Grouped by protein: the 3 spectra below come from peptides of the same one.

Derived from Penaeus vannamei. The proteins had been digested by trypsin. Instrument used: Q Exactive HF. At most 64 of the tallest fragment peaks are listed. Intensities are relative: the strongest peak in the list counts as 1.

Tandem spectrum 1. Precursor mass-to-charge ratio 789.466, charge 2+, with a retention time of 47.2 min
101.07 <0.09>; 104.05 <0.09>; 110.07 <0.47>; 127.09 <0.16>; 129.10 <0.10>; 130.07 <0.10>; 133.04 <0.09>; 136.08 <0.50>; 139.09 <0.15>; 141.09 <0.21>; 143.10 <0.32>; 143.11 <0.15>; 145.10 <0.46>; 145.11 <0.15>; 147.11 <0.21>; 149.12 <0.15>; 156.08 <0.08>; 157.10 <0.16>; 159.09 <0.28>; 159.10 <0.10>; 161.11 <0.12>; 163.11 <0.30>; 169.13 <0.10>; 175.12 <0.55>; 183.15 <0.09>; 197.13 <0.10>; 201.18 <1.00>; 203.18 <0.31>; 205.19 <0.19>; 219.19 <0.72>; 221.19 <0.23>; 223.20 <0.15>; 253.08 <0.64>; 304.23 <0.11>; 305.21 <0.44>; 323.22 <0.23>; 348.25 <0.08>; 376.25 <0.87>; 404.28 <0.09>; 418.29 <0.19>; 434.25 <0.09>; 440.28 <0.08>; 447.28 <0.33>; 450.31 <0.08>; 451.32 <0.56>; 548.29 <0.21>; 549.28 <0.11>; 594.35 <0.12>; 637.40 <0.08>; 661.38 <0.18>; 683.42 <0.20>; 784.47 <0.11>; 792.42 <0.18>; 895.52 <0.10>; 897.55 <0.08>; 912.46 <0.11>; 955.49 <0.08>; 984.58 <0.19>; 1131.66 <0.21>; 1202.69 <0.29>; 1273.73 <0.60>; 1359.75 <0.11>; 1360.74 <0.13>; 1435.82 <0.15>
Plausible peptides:
1. [iTRAQ8plex]-AAFSLTPVLAQR (99%)
Assigned peaks:
101.07 <0.09> [immonium Q]; 104.05 <0.09> [?]; 110.07 <0.47> [?]; 127.09 <0.16> [?]; 129.10 <0.10> [?]; 130.07 <0.10> [?]; 133.04 <0.09> [?]; 136.08 <0.50> [?]; 139.09 <0.15> [?]; 141.09 <0.21> [?]; 143.10 <0.32> [?]; 143.11 <0.15> [?]; 145.10 <0.46> [?]; 145.11 <0.15> [?]; 147.11 <0.21> [?]; 149.12 <0.15> [?]; 156.08 <0.08> [?]; 157.10 <0.16> [?]; 159.09 <0.28> [?]; 159.10 <0.10> [?]; 161.11 <0.12> [?]; 163.11 <0.30> [?]; 169.13 <0.10> [?]; 175.12 <0.55> [y1]; 183.15 <0.09> [?]; 197.13 <0.10> [?]; 201.18 <1.00> [?]; 203.18 <0.31> [?]; 205.19 <0.19> [?]; 219.19 <0.72> [?]; 221.19 <0.23> [?]; 223.20 <0.15> [?]; 253.08 <0.64> [?]; 304.23 <0.11> [?]; 305.21 <0.44> [?]; 323.22 <0.23> [?]; 348.25 <0.08> [a1]; 376.25 <0.87> [b1]; 404.28 <0.09> [?]; 418.29 <0.19> [?]; 434.25 <0.09> [?]; 440.28 <0.08> [y8-H2O^2+]; 447.28 <0.33> [b2]; 450.31 <0.08> [?]; 451.32 <0.56> [?]; 548.29 <0.21> [?]; 549.28 <0.11> [?]; 594.35 <0.12> [b3]; 637.40 <0.08> [?]; 661.38 <0.18> [?]; 683.42 <0.20> [y6]; 784.47 <0.11> [y7]; 792.42 <0.18> [?]; 895.52 <0.10> [b6]; 897.55 <0.08> [y8]; 912.46 <0.11> [?]; 955.49 <0.08> [?]; 984.58 <0.19> [y9]; 1131.66 <0.21> [y10]; 1202.69 <0.29> [y11]; 1273.73 <0.60> [?]; 1359.75 <0.11> [?]; 1360.74 <0.13> [?]; 1435.82 <0.15> [?]

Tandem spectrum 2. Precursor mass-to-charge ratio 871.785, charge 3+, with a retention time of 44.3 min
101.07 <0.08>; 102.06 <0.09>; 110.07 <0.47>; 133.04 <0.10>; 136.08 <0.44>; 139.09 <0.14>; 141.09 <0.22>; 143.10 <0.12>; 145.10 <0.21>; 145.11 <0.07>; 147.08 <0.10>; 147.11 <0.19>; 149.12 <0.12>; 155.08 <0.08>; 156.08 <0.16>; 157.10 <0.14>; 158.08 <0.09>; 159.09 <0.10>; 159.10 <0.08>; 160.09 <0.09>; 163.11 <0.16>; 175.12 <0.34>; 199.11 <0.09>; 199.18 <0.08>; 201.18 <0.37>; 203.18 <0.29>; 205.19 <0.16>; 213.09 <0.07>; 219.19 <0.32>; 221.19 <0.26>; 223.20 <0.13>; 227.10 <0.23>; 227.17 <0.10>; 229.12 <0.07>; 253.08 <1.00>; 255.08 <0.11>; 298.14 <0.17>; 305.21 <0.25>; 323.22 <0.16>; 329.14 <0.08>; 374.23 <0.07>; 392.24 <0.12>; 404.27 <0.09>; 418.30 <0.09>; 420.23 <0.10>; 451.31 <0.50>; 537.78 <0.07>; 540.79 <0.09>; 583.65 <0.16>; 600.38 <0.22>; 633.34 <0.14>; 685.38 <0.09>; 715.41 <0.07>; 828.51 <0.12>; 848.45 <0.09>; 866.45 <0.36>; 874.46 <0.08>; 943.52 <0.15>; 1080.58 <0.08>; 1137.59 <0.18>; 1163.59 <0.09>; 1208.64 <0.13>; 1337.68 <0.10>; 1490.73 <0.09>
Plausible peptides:
1. [iTRAQ8plex]-SATSGGTPEALEAGHDLDLALQR (99%)
Assigned peaks:
101.07 <0.08> [immonium Q]; 102.06 <0.09> [immonium E]; 110.07 <0.47> [immonium H]; 133.04 <0.10> [?]; 136.08 <0.44> [?]; 139.09 <0.14> [?]; 141.09 <0.22> [?]; 143.10 <0.12> [?]; 145.10 <0.21> [?]; 145.11 <0.07> [?]; 147.08 <0.10> [?]; 147.11 <0.19> [?]; 149.12 <0.12> [?]; 155.08 <0.08> [?]; 156.08 <0.16> [?]; 157.10 <0.14> [?]; 158.08 <0.09> [?]; 159.09 <0.10> [?]; 159.10 <0.08> [?]; 160.09 <0.09> [?]; 163.11 <0.16> [?]; 175.12 <0.34> [y1]; 199.11 <0.09> [?]; 199.18 <0.08> [?]; 201.18 <0.37> [?]; 203.18 <0.29> [?]; 205.19 <0.16> [?]; 213.09 <0.07> [?]; 219.19 <0.32> [?]; 221.19 <0.26> [?]; 223.20 <0.13> [?]; 227.10 <0.23> [?]; 227.17 <0.10> [?]; 229.12 <0.07> [?]; 253.08 <1.00> [?]; 255.08 <0.11> [?]; 298.14 <0.17> [int PEA]; 305.21 <0.25> [?]; 323.22 <0.16> [?]; 329.14 <0.08> [?]; 374.23 <0.07> [?]; 392.24 <0.12> [b1]; 404.27 <0.09> [?]; 418.30 <0.09> [?]; 420.23 <0.10> [?]; 451.31 <0.50> [?]; 537.78 <0.07> [?]; 540.79 <0.09> [y9^2+]; 583.65 <0.16> [?]; 600.38 <0.22> [y5]; 633.34 <0.14> [b4-H2O]; 685.38 <0.09> [?]; 715.41 <0.07> [y6]; 828.51 <0.12> [y7]; 848.45 <0.09> [b7-H2O]; 866.45 <0.36> [b7]; 874.46 <0.08> [y16^2+]; 943.52 <0.15> [y8]; 1080.58 <0.08> [y9]; 1137.59 <0.18> [y10]; 1163.59 <0.09> [b10]; 1208.64 <0.13> [y11]; 1337.68 <0.10> [y12]; 1490.73 <0.09> [?]

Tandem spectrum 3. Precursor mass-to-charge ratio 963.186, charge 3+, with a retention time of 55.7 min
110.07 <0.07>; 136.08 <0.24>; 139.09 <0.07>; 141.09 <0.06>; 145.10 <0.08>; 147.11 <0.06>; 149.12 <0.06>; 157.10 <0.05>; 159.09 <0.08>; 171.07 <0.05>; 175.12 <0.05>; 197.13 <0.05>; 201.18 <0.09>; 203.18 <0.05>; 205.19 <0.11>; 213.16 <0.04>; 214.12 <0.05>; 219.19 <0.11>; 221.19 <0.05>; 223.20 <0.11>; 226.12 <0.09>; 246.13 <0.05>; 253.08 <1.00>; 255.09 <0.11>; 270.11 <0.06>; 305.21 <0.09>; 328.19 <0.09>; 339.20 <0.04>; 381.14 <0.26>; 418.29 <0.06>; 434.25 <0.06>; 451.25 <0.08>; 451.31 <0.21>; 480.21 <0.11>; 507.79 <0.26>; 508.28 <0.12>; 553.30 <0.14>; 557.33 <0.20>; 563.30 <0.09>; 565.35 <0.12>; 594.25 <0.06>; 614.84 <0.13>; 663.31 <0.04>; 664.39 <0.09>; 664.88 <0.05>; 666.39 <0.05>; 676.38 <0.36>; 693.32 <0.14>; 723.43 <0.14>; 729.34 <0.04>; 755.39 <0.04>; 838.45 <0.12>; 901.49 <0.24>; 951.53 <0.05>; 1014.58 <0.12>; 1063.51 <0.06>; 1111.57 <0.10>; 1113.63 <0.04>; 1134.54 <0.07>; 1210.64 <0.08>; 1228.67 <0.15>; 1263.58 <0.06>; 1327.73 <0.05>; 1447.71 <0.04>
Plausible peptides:
1. [iTRAQ8plex]-EELPQLVDVLAIEAGGGHHVC[Carbamidomethyl]QVL (99%)
Assigned peaks:
110.07 <0.07> [immonium H]; 136.08 <0.24> [?]; 139.09 <0.07> [?]; 141.09 <0.06> [?]; 145.10 <0.08> [?]; 147.11 <0.06> [?]; 149.12 <0.06> [?]; 157.10 <0.05> [?]; 159.09 <0.08> [?]; 171.07 <0.05> [?]; 175.12 <0.05> [?]; 197.13 <0.05> [?]; 201.18 <0.09> [?]; 203.18 <0.05> [?]; 205.19 <0.11> [?]; 213.16 <0.04> [y2-H2O]; 214.12 <0.05> [?]; 219.19 <0.11> [?]; 221.19 <0.05> [?]; 223.20 <0.11> [?]; 226.12 <0.09> [?]; 246.13 <0.05> [?]; 253.08 <1.00> [?]; 255.09 <0.11> [?]; 270.11 <0.06> [?]; 305.21 <0.09> [?]; 328.19 <0.09> [int LVD]; 339.20 <0.04> [int LPQ]; 381.14 <0.26> [?]; 418.29 <0.06> [?]; 434.25 <0.06> [b1]; 451.25 <0.08> [?]; 451.31 <0.21> [?]; 480.21 <0.11> [?]; 507.79 <0.26> [?]; 508.28 <0.12> [?]; 553.30 <0.14> [int PQLVD]; 557.33 <0.20> [?]; 563.30 <0.09> [b2]; 565.35 <0.12> [?]; 594.25 <0.06> [?]; 614.84 <0.13> [?]; 663.31 <0.04> [?]; 664.39 <0.09> [?]; 664.88 <0.05> [?]; 666.39 <0.05> [?]; 676.38 <0.36> [b3]; 693.32 <0.14> [?]; 723.43 <0.14> [?]; 729.34 <0.04> [?]; 755.39 <0.04> [y6]; 838.45 <0.12> [?]; 901.49 <0.24> [b5]; 951.53 <0.05> [?]; 1014.58 <0.12> [b6]; 1063.51 <0.06> [y10]; 1111.57 <0.10> [?]; 1113.63 <0.04> [b7]; 1134.54 <0.07> [y11]; 1210.64 <0.08> [?]; 1228.67 <0.15> [b8]; 1263.58 <0.06> [y12]; 1327.73 <0.05> [b9]; 1447.71 <0.04> [y14]

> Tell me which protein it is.
Nuclear pore complex protein Nup205 (C7M84_023239, A0A423U4G2).